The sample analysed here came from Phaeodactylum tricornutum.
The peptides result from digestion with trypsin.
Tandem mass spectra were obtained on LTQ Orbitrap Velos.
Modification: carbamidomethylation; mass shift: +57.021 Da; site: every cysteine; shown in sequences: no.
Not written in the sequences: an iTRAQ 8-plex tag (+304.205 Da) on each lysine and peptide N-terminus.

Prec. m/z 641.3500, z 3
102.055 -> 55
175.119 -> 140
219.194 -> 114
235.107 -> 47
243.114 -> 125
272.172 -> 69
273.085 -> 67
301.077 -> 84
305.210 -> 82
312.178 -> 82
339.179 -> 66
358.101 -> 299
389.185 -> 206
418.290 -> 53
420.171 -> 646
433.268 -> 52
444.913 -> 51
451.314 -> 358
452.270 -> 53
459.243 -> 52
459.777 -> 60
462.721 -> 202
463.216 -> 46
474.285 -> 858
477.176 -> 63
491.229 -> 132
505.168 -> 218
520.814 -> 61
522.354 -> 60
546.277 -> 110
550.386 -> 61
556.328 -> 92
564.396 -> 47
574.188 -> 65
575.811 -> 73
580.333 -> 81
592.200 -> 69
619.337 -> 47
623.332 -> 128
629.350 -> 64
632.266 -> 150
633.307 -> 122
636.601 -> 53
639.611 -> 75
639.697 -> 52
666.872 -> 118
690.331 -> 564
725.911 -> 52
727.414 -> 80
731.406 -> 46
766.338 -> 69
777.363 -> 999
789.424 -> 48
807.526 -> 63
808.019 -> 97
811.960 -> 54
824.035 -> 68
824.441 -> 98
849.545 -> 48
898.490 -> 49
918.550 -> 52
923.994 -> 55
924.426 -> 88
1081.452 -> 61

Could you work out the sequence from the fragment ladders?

Since the precursor at m/z 641.3500 has charge 3+, its neutral mass is 1921.028 Da.

From a start of water plus a proton (19.018), the y ions read from the C-terminal end:
y1 175.119: +156.101 = R
y2 312.178: +137.059 = H
y3 459.243: +147.065 = F
y4 546.277: +87.034 = S
y5 633.307: +87.030 = S
y6 690.331: +57.024 = G
y7 777.363: +87.032 = S
y8 924.426: +147.063 = F
The gap from the last y ion to the whole peptide (MH+) is 997.61, which corresponds to a stretch of undetermined residues

Partial sequence: (997.61 Da)FSGSSFHR.

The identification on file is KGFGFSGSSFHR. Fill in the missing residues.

(itraq8)-K(itraq8)GFG weighs 997.617, for the gap of 997.61.
The peptide's calculated mass is 1921.042 Da.

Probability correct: 99%
Peak assignments:
y(1) 175.119
whole tag 305.210
y(2) 312.178
y(7)++ 389.185
y(3) 459.243
y(8)++ 462.721
y(9)++ 491.229
y(4) 546.277
y(5) 633.307
y(6) 690.331
y(7) 777.363
y(8) 924.426